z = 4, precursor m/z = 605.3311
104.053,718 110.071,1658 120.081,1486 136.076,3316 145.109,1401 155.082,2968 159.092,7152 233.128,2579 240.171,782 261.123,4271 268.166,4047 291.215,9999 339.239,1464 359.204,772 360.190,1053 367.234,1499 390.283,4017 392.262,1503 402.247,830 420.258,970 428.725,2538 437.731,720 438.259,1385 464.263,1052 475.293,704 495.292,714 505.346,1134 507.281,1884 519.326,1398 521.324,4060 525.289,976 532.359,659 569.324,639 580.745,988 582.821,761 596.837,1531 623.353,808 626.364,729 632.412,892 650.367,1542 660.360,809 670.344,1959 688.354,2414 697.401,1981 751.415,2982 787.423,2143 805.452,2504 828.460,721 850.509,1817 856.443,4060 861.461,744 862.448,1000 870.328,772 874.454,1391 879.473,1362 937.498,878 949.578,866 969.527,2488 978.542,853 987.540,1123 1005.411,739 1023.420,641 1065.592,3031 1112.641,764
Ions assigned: 291.215 is y1; 390.283 is y2; 521.324 is y3; 650.367 is y4; 751.415 is y5; 879.473 is y6; 978.542 is y7; 623.353 is y10++; 438.259 is b3; 525.289 is b4; 688.354 is b5; 787.423 is b6; 874.454 is b7; 437.731 is b7++; 987.540 is b8; 861.461 is y6-H2O; 862.448 is y6-NH3; 507.281 is b4-H2O; 670.344 is b5-H2O; 856.443 is b7-H2O; 428.725 is b7-H2O++; 969.527 is b8-H2O; 660.360 is a5; 155.082 is PG internal; 268.166 is PGL internal; 367.234 is PGLV internal; 495.292 is PGLVQ internal; 104.053 is Imm-M; 110.071 is Imm-H; 136.076 is Imm-Y; 159.092 is Imm-W; 145.109 is cleaved tag
Hits:
- [iTRAQ4plex]-HGVSYVSLWPGLVQTEMVK[iTRAQ4plex] | 0.99
Mods: an iTRAQ 4-plex tag on the N-terminus and an iTRAQ 4-plex tag on K19 | Monoisotopic mass: 2417.3021 Da | Mass error: -2.8 ppm | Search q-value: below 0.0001 | Source protein: Dehydrogenase/reductase SDR family member 1 (Dhrs1, Q99L04) | Residues: 184-202 | Taxon: Mus musculus | Stretches of unproven order: H1-V3, P10-L12

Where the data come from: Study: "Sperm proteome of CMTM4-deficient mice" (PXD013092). This sample is of Mus musculus origin. Conditions of this sample: material: sperm; itraq mix: Cmtm4 knockout and wild type. The proteins underwent trypsin digestion. Acquisition was done on Q Exactive.